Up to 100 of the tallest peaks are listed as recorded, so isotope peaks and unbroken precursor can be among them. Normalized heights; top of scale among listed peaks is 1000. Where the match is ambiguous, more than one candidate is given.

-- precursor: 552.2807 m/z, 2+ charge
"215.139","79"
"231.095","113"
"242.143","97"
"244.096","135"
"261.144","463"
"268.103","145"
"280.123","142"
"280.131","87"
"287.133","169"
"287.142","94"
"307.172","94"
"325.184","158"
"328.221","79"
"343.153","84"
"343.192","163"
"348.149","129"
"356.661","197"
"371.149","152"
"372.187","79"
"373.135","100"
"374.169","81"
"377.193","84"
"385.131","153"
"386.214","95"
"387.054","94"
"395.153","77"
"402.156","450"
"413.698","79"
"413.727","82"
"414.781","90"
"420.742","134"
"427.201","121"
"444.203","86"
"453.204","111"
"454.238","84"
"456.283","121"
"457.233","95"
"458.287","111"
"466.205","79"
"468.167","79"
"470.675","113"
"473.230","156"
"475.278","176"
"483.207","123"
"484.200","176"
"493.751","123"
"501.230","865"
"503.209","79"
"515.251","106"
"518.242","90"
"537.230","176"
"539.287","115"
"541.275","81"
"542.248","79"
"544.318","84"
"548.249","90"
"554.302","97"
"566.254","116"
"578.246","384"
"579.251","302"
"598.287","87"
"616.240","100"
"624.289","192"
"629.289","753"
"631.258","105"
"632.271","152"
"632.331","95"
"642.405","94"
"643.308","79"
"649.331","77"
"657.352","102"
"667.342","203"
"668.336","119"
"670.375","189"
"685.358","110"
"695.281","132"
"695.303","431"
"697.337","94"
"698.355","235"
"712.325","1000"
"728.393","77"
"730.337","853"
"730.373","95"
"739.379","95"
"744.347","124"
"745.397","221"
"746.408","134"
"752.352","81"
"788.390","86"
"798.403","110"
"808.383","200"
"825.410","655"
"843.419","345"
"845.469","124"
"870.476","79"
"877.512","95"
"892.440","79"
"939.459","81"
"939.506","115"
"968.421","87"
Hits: {"SAQDVQTIIE": "very strong, 99%"}
Modified residues: none; Chemical formula: C46H78N12O19; Precursor mass error: -3.4 ppm; Bond coverage: 6 of 9; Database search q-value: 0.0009; Peptide ends: one end was not made by the enzyme; Order taken from the database: S1-Q3, I9-E10
Assigned peaks: y2 = 261.144 | y4 = 475.278 | b3 = 287.133 | b4 = 402.156 | b5 = 501.230 | b6 = 629.289 | b7 = 730.337 | b8 = 843.419 | b4-17 = 385.131 | b5-17 = 484.200 | b7-18 = 712.325 | b8-18 = 825.410 | a4 = 374.169 | internal TII = 328.221 | internal QTII = 456.283

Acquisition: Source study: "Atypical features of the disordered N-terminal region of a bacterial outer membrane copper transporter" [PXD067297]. Source species: Caulobacter vibrioides NA1000. Conditions of this sample: strain: NA1000; medium: PYE. The protease used was trypsin. The peptides were measured on timsTOF Pro.